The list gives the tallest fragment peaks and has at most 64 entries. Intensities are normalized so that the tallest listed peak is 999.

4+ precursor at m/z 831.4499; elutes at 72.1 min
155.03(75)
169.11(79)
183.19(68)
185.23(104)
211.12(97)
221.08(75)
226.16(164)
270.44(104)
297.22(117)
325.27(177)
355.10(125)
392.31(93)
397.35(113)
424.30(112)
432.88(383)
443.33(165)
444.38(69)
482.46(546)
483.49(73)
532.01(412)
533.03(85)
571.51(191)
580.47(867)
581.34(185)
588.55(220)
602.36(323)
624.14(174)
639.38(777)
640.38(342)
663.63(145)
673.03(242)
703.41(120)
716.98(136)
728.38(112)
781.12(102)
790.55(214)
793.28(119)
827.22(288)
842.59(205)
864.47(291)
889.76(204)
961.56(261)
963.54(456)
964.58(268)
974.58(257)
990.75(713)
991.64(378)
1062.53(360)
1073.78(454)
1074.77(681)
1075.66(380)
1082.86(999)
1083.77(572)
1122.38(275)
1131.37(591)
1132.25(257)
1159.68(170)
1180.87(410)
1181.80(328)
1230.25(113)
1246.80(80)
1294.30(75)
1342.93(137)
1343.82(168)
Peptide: RASAGPVPGAVVIAEGLHPSLPSPTGNSTPLGTSK, 0.99
PTMs: none
Chemical formula: C145H240N42O47
Calculated monoisotopic mass: 3321.7681 Da
Backbone bonds with an ion: 17 of 34
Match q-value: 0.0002
Observed mass: 3321.770 Da
Order taken from the database: R1-G5, P6-V7, V12-I13, G16-L21, P22-S23, G26-N27, P30-L31, G32-K35
Fragment matches:
155.03(75) (?)
169.11(79) (?)
183.19(68) (?)
185.23(104) (?)
211.12(97) (b2-NH3)
221.08(75) (?)
226.16(164) (?)
270.44(104) (?)
297.22(117) (b3-H2O)
325.27(177) (?)
355.10(125) (?)
392.31(93) (y4)
397.35(113) (b9++)
424.30(112) (?)
432.88(383) (b10++)
443.33(165) (b5)
444.38(69) (b5 M+1)
482.46(546) (b11++)
483.49(73) (?)
532.01(412) (b12++ or y11++)
533.03(85) (?)
571.51(191) (?)
580.47(867) (y12++)
581.34(185) (?)
588.55(220) (b13++)
602.36(323) (y6)
624.14(174) (b14++ or y13++)
639.38(777) (b7)
640.38(342) (b7 M+1)
663.63(145) (?)
673.03(242) (?)
703.41(120) (y7)
716.98(136) (b16++ or y22+++)
728.38(112) (?)
781.12(102) (?)
790.55(214) (y8)
793.28(119) (?)
827.22(288) (precursor-H2O++++)
842.59(205) (?)
864.47(291) (b10)
889.76(204) (?)
961.56(261) (y10)
963.54(456) (b11)
964.58(268) (b11 M+1)
974.58(257) (y20++)
990.75(713) (b21++)
991.64(378) (?)
1062.53(360) (y11)
1073.78(454) (?)
1074.77(681) (y22++)
1075.66(380) (?)
1082.86(999) (b23++)
1083.77(572) (?)
1122.38(275) (?)
1131.37(591) (b24++ or y23++)
1132.25(257) (?)
1159.68(170) (y12)
1180.87(410) (y24++)
1181.80(328) (?)
1230.25(113) (y25++)
1246.80(80) (b14)
1294.30(75) (y27++)
1342.93(137) (y28++)
1343.82(168) (y14)

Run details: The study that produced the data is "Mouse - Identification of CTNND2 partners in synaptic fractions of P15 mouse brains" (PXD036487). Sample from Mus musculus. The sample: strain: Swiss; material: brain synaptic membrane fraction; time: postnatal day 15. Enzyme: trypsin. Which instrument and fragmentation? Orbitrap Fusion and HCD. Fragments were measured at unit resolution, so match them within 0.5 m/z.